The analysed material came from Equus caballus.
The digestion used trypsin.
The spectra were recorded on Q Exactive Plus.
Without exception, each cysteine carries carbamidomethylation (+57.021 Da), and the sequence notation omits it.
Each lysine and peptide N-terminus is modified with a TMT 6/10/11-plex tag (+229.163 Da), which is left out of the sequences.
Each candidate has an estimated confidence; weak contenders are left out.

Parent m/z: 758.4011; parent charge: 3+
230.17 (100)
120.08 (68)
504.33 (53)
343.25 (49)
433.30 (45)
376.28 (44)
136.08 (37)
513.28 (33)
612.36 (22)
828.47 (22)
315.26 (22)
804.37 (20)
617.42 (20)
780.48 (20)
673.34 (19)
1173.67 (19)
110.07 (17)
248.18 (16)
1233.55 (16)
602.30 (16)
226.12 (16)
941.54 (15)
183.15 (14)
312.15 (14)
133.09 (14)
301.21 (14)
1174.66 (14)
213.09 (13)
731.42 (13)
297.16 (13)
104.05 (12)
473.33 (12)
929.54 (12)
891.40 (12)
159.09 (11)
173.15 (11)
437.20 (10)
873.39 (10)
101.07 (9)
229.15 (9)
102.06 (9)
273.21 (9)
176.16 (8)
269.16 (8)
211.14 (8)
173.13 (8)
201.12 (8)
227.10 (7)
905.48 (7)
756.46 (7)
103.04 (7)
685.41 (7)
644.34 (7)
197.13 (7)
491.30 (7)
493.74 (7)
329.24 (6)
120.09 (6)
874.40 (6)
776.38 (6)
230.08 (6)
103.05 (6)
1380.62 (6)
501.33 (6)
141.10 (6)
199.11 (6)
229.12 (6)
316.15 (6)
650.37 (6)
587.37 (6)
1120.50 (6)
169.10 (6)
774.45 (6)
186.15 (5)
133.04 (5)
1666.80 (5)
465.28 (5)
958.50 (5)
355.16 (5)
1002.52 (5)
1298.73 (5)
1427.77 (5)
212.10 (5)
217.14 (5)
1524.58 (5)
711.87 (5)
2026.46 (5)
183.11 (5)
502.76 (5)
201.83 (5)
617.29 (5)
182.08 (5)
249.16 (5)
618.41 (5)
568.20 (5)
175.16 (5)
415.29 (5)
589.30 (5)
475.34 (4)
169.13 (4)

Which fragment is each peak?
- imm E, 102.06
- imm M, 104.05
- imm F, 120.08
- imm Y, 136.08
- internal DGG, 230.08
- cleaved tag, 230.17
- internal SLD, 316.15
- y1, 376.28
- y2-H2O, 415.29
- y2, 433.30
- y3, 504.33
- b4, 602.30
- y4, 617.42
- b5, 673.34
- a6, 776.38
- y5, 780.48
- b6, 804.37
- b7-H2O, 873.39
- b7, 891.40
- b11, 1233.55
- b12, 1380.62

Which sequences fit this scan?
GEADAMSLDGGFIYIAGK
Est. probability: 99%